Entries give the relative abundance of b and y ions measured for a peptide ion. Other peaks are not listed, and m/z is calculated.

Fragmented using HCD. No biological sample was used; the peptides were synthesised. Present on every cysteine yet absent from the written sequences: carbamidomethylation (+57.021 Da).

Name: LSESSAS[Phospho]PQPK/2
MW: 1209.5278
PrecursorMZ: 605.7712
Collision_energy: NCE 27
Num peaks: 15
201.123 55 b2
244.166 51 y2
330.166 14 b3
417.198 12 b4
441.192 6 y8(2+)
469.277 65 y4
505.713 17 y9(2+)
549.229 25 y10(2+)
636.275 26 y5
707.312 31 y6
794.344 61 y7
881.376 100 y8
967.377 6 b9
1010.419 45 y9
1097.451 56 y10

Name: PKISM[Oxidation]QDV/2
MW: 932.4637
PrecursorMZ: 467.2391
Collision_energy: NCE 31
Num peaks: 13
118.086 78 y1
226.155 100 b2
233.113 64 y2
287.157 7 b5(2+)
339.239 55 b3
351.186 13 b6(2+)
361.172 11 y3
408.700 94 b7(2+)
426.271 21 b4
573.307 23 b5
701.365 25 b6
708.323 5 y6
836.418 16 y7

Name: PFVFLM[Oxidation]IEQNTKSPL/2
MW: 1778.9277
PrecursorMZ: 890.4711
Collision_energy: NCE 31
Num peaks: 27
132.102 2 y1
229.155 100 y2
245.128 37 b2
316.187 29 y3
344.197 42 b3
444.282 9 y4
491.265 15 b4
545.329 5 y5
604.349 12 b5
659.372 5 y6
751.385 14 b6
768.411 5 y13(2+)
776.397 17 b13(2+)
787.431 3 y7
864.469 10 b7
916.473 4 y8
993.511 9 b8
1029.557 4 y9
1121.570 6 b9
1176.593 5 y10
1235.613 3 b10
1289.677 4 y11
1336.661 4 b11
1436.745 5 y12
1464.755 3 b12
1535.814 3 y13
1551.788 3 b13

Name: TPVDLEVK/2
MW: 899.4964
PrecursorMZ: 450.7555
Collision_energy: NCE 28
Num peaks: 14
147.113 8 y1
199.108 10 b2
246.181 20 y2
298.176 2 b3
375.224 2 y3
400.232 100 y7(2+)
413.203 2 b4
488.308 8 y4
526.287 2 b5
603.335 33 y5
655.330 6 b6
702.403 40 y6
754.398 1 b7
799.456 18 y7

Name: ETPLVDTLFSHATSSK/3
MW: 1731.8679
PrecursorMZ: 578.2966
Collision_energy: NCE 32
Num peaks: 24
147.113 14 y1
231.098 22 b2
234.145 11 y2
315.664 11 y6(2+)
321.177 14 y3
359.180 14 y7(2+)
422.225 19 y4
432.714 18 y8(2+)
441.234 1 b4
489.256 18 y9(2+)
493.262 25 y5
539.780 37 y10(2+)
597.293 67 y11(2+)
630.321 27 y6
646.828 100 y12(2+)
703.370 37 y13(2+)
717.353 73 y7
751.896 42 y14(2+)
864.421 63 y8
977.505 18 y9
1078.553 12 y10
1193.580 23 y11
1292.648 14 y12
1405.732 3 y13

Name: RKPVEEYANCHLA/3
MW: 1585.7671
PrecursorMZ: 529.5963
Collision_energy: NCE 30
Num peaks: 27
203.139 22 y2
241.166 16 b4(2+)
285.203 13 b2
305.687 24 b5(2+)
307.639 5 y5(2+)
340.198 38 y3
343.158 9 y6(2+)
370.208 58 b6(2+)
424.690 21 y7(2+)
451.740 43 b7(2+)
481.325 38 b4
487.259 18 b8(2+)
500.229 45 y4
544.280 26 b9(2+)
614.271 68 y5
624.296 61 b10(2+)
651.793 4 y11(2+)
685.309 100 y6
692.825 36 b11(2+)
739.410 52 b6
848.372 52 y7
902.473 9 b7
973.510 6 b8
977.415 21 y8
1087.553 6 b9
1106.457 6 y9
1247.584 3 b10

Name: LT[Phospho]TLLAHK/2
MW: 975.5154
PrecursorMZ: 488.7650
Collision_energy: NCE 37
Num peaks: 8
147.113 50 y1
284.172 100 y2
291.192 3 y5(2+)
295.105 5 b2
355.209 66 y3
468.293 64 y4
581.377 46 y5
682.425 38 y6

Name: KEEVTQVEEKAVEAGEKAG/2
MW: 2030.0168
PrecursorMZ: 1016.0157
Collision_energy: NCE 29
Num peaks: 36
258.145 22 b2
275.171 52 y3
387.187 19 b3
404.214 9 y4
461.235 32 y5
486.256 38 b4
532.273 44 y6
587.304 18 b5
636.328 5 b11(2+)
661.315 36 y7
685.862 2 b12(2+)
715.362 26 b6
750.383 4 b13(2+)
760.384 19 y8
773.391 5 y15(2+)
785.902 6 b14(2+)
814.430 53 b7
822.926 5 y16(2+)
831.421 25 y9
878.934 26 b16(2+)
887.447 21 y17(2+)
942.981 73 b17(2+)
943.473 100 b8
951.968 14 y18(2+)
959.516 21 y10
978.500 76 b18(2+)
1072.516 22 b9
1088.558 17 y11
1200.611 14 b10
1217.601 27 y12
1271.648 10 b11
1316.669 13 y13
1370.716 11 b12
1444.728 4 y14
1499.759 3 b13
1545.776 3 y15

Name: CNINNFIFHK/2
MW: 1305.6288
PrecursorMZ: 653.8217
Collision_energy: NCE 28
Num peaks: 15
147.113 24 y1
275.081 100 b2
284.172 39 y2
388.165 33 b3
431.240 50 y3
502.208 7 b4
516.785 5 y8(2+)
544.324 22 y4
573.806 12 y9(2+)
691.393 14 y5
805.436 29 y6
876.403 5 b7
919.478 79 y7
1032.562 51 y8
1160.531 6 b9

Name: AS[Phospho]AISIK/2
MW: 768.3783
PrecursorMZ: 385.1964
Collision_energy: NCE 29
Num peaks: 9
147.113 43 y1
230.660 5 y4(2+)
239.043 5 b2
260.197 30 y2
310.080 1 b3
347.229 100 y3
460.313 63 y4
531.350 24 y5
698.348 6 y6